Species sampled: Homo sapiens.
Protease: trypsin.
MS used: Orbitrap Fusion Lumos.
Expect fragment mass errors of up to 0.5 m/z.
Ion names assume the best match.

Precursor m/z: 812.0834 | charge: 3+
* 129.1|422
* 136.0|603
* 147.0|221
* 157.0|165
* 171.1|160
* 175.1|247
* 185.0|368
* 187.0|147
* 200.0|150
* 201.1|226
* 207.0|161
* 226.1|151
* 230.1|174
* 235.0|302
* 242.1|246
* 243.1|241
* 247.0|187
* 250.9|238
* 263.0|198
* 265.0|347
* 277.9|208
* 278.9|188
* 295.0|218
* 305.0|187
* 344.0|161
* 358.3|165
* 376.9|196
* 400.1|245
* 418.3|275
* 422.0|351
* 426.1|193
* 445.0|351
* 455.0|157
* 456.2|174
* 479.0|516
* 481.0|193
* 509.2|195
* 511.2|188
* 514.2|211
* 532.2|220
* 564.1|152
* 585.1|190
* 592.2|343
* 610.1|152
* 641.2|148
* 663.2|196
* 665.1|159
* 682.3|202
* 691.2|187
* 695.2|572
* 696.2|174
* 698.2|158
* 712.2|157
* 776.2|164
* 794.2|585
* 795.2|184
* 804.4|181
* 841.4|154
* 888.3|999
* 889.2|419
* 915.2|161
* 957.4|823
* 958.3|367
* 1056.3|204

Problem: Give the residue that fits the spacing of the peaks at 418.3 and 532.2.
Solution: Taking the difference yields 113.9, in agreement with asparagine (N), residue mass 114.0.

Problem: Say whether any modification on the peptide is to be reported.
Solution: Yes; oxidation on M3.

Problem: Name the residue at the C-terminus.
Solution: Lysine, written K.

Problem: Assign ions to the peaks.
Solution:
147.0  y(1) +K
305.0  y(3) +GT
418.3  y(4) +L
532.2  y(5) +N
695.2  y(6) +Y
957.4  y(8) +YV
610.1  b(5)
129.1  y(1)-H2O
400.1  y(4)-H2O
514.2  y(5)-H2O
592.2  b(5)-H2O
663.2  b(6)-H2O
265.0  a(2)
479.0  b(4)-H2O or y(8)++
794.2  b(7) or y(7)
136.0  imm. Y
696.2  y(6) isotope
958.3  y(8) isotope

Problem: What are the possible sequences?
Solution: EYM[Oxidation]GLAIKNDNLVYVYNLGTK [99%]

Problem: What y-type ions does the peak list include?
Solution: y1, y3, y4, y5, y6 and y8.